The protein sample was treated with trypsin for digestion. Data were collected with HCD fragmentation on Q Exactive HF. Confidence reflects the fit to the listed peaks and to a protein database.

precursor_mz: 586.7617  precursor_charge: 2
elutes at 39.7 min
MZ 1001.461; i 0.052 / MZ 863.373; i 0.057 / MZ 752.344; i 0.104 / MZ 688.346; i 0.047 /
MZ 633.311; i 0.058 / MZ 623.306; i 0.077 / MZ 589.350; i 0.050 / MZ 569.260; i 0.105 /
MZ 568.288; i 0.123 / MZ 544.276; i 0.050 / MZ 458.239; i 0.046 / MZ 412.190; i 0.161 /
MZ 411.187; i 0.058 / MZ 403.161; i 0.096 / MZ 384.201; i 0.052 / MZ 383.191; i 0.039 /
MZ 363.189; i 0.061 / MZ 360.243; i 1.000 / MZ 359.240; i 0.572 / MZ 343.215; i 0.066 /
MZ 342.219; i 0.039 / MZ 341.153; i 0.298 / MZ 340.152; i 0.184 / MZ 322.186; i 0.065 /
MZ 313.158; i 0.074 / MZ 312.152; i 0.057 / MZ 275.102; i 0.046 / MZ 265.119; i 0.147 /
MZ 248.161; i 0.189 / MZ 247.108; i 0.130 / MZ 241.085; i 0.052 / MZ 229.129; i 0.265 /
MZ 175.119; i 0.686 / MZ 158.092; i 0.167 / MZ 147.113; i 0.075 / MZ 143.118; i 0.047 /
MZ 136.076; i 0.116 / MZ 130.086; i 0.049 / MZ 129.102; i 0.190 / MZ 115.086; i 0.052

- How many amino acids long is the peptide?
  Peptide length = 9 residues.

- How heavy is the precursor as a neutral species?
  1171.509 Da, where the mass equals 2 times (m/z − 1.00728).

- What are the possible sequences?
  EYQELM[Oxidation]N[Deamidated]TK
Confidence: 99%

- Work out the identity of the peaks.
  {"y1+": 147.113, "y2+": 248.161, "y3+": 363.189, "y5+": 623.306, "y5++": 312.152, "y6+": 752.344, "y1-H2O+": 129.102, "y1-NH3+": 130.086, "y7-NH3+": 863.373, "b2-H2O+": 275.102, "b3-H2O+": 403.161, "a2+": 265.119, "immonium Y": 136.076}

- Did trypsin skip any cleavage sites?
  Missed sites: 0.

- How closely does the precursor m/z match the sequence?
  Since the calculated m/z is 586.7606, the error works out to +1.8 ppm.